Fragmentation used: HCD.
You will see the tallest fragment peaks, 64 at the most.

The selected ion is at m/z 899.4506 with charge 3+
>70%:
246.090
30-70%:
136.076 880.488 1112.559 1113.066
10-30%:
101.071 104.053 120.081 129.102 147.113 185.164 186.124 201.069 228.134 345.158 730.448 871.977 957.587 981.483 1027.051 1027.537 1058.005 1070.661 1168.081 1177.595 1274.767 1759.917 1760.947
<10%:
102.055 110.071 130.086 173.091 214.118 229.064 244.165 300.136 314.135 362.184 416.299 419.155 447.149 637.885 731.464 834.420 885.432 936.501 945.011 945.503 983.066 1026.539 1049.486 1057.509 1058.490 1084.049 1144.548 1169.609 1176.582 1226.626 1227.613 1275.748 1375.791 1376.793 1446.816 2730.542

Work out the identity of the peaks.
101.071: Q immonium, 102.055: E immonium, 104.053: M immonium, 120.081: F immonium, 129.102: y1-H2O+, 130.086: y1-NH3+, 136.076: Y immonium, 147.113: y1+, 173.091: AT internal, 186.124: NV-CO internal, 214.118: NV internal, 228.134: VQ internal, 229.064: b2-NH3+, 246.090: b2+, 314.135: PTD internal, 345.158: b3+, 416.299: y3+, 637.885: y11++, 730.448: y6+, 871.977: y16-NH3++, 880.488: y16++, 936.501: y17-NH3++, 945.011: y17++, 957.587: y8+, 1026.539: y18++, 1070.661: y9+, 1084.049: y19++, 1112.559: y20++, 1113.066: y20++ M+1, 1168.081: y21-NH3++, 1176.582: y21++, 1274.767: y11+, 1375.791: y12+, 1376.793: y12+ M+1, 1446.816: y13+

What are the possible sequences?
MNVQGDYEPTDATGFININSLRLK
Assignment confidence: firm, 99%